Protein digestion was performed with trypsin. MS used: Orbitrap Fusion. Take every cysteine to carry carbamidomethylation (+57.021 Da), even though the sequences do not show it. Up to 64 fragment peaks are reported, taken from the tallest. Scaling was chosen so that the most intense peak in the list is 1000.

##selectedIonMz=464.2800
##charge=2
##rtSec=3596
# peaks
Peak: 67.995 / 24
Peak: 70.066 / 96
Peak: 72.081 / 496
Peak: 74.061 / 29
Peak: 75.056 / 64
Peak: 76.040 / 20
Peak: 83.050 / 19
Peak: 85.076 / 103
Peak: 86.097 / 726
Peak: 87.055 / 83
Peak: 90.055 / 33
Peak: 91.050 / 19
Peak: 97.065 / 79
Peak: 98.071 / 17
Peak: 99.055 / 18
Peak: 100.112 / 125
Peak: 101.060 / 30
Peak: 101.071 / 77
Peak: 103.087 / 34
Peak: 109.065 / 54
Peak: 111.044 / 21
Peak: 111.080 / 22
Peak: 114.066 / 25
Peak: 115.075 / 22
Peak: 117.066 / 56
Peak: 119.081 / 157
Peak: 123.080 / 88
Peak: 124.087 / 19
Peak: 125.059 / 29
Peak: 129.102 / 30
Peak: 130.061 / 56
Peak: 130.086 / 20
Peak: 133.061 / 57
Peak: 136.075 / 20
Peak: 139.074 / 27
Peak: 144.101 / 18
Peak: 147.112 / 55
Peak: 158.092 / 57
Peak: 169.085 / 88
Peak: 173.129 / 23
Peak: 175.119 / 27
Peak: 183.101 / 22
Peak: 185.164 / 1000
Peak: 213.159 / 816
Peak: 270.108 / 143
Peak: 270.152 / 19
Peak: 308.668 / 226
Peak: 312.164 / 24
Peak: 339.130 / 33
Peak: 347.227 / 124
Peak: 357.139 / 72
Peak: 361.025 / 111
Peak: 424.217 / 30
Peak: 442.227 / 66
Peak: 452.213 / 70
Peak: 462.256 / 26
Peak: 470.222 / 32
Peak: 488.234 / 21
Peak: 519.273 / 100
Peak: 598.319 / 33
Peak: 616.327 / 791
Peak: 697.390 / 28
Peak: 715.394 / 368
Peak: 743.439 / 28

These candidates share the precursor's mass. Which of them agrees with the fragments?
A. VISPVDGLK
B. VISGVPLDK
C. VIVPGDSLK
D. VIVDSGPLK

Option C: VIVPGDSLK. Matched b and y ion counts: 3 for A, 3 for B, 8 for C and 5 for D.

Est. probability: 99%
Identified fragments:
mz,ion
147.112,y1
347.227,y3
462.256,y4
519.273,y5
616.327,y6
308.668,y6²⁺
715.394,y7
213.159,b2
129.102,y1-H2O
130.086,y1-NH3
598.319,y6-H2O
697.390,y7-H2O
185.164,a2
270.108,PGD internal
357.139,PGDS internal
470.222,PGDSL internal
70.066,imm(P)
72.081,imm(V)
86.097,imm(L/I)